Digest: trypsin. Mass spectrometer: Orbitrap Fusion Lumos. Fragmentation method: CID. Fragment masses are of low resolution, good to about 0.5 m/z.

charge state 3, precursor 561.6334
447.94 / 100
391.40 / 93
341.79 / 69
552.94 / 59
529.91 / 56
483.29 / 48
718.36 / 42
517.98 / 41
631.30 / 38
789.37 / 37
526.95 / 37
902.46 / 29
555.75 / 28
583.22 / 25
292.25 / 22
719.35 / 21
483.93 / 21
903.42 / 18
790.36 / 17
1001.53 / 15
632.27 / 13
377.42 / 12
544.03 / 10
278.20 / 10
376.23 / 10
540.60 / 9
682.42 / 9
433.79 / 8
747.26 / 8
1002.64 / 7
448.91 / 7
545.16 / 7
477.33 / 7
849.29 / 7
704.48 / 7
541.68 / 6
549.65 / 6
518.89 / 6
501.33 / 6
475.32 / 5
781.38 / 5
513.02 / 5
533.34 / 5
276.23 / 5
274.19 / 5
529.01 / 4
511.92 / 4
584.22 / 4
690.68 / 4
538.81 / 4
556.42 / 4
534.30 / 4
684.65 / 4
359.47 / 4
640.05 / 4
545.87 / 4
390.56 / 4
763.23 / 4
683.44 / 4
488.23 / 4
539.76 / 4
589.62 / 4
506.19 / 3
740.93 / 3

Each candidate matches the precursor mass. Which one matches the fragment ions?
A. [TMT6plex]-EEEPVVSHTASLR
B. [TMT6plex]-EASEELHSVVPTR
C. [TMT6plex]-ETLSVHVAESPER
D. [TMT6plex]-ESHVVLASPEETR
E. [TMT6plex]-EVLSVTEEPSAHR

It is D, [TMT6plex]-ESHVVLASPEETR.

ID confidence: firm
Fragment annotation: 276.23 (y2) | 631.30 (y5) | 718.36 (y6) | 789.37 (y7) | 902.46 (y8) | 1001.53 (y9) | 501.33 (y9^2) | 583.22 (b3) | 292.25 (b3^2) | 682.42 (b4) | 341.79 (b4^2) | 781.38 (b5) | 391.40 (b5^2) | 447.94 (b6^2) | 483.29 (b7^2) | 526.95 (b8^2) | 704.48 (b11^2) | 517.98 (b8-18^2) | 555.75 (parent-18^3) | 584.22 (b3 13C) | 632.27 (y5 13C) | 683.44 (b4 13C) | 719.35 (y6 13C) | 790.36 (y7 13C) | 903.42 (y8 13C) | 1002.64 (y9 13C)